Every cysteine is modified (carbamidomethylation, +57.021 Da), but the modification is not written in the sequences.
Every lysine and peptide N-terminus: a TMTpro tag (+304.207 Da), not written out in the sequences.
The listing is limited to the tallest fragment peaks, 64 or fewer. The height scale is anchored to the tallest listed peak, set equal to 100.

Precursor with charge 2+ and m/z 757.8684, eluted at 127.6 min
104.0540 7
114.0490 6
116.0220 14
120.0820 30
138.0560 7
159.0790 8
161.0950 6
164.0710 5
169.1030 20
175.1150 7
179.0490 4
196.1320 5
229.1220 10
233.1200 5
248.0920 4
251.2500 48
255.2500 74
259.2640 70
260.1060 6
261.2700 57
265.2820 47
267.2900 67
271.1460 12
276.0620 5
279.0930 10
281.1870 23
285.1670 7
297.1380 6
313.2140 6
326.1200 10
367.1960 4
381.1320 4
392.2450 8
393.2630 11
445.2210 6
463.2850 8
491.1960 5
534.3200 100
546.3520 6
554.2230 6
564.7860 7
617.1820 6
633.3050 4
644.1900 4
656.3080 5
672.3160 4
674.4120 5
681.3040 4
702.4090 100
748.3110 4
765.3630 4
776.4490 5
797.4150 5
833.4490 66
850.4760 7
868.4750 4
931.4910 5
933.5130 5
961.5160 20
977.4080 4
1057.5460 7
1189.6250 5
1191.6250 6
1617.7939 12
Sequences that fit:
* SAAPAMQLDCF (firm, 99%)
Mods: only the fixed ones
Molecular formula: C59[13C]7H104N14[15N]2O20S2
Precursor error: -0.5 ppm
Bonds covered: 7 of 10
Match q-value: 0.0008
From protein: Peflin (Pef1, A0A9J7FEH8)
Position in protein: 241-251
Observed mass: 1513.722 Da
Cleavage: one end was not made by the enzyme
Order not shown by the fragments: P4-A5, L8-D9, C10-F11
Identified fragments:
  104.05 M immonium
  120.08 F immonium
  326.12 y2+
  392.25 b1+
  463.29 b2+
  534.32 b3+
  554.22 y4+
  656.31 int PAMQLD
  674.41 a5+
  702.41 b5+
  833.45 b6+
  933.51 a7+
  961.52 b7+
  1057.55 b8-NH3+
  1189.63 b9+

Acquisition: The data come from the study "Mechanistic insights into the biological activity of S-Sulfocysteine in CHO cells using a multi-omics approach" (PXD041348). The material is from Cricetulus griseus. The sample: run type: fraction series; strain: CHO-K1 GS; material: cells; extract: tryptic peptides, high pH reversed-phase fraction; fraction: fraction 2. The digesting enzyme was trypsin. Acquisition instrument: timsTOF Pro.